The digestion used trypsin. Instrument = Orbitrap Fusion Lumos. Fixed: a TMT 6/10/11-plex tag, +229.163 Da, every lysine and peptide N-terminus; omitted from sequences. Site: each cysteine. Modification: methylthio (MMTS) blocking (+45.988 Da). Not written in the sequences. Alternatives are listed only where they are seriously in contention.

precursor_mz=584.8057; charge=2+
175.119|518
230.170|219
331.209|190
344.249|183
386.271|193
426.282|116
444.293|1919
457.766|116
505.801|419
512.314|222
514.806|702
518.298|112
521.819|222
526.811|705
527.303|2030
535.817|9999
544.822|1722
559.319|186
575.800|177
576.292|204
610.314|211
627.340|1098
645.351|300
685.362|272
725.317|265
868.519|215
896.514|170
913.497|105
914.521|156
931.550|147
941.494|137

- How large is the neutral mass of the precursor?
  A neutral mass of 1167.597 Da follows from (m/z − 1.00728) × 2.

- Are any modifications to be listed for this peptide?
  Yes, it bears phosphorylation on S3.

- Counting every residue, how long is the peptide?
  Length: 8 residues.

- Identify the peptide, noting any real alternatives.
  - RGS(ph)DIGVR (firm)

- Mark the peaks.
  175.119	y1
331.209	y3
444.293	y4
559.319	y5
386.271	b1
725.317	b4
426.282	y4-H2O
685.362	y7-H3PO4
512.314	b3-H3PO4
627.340	b4-H3PO4
896.514	b7-H3PO4
535.817	p-H3PO4++
575.800	p-H2O++
576.292	p-NH3++
230.170	tag ion

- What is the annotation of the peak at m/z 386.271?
  m/z 386.271 represents b1, namely the first residue (R), charge 1+.

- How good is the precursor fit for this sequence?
  m/z calculated: 584.8055. Resulting error: +0.4 ppm.

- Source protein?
  SH3 domain-binding protein 5-like (Sh3bp5l, Q99LH9), residues 375 to 382; the same sequence is also encoded elsewhere (other genes: 1).

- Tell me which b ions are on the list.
  b1 and b4.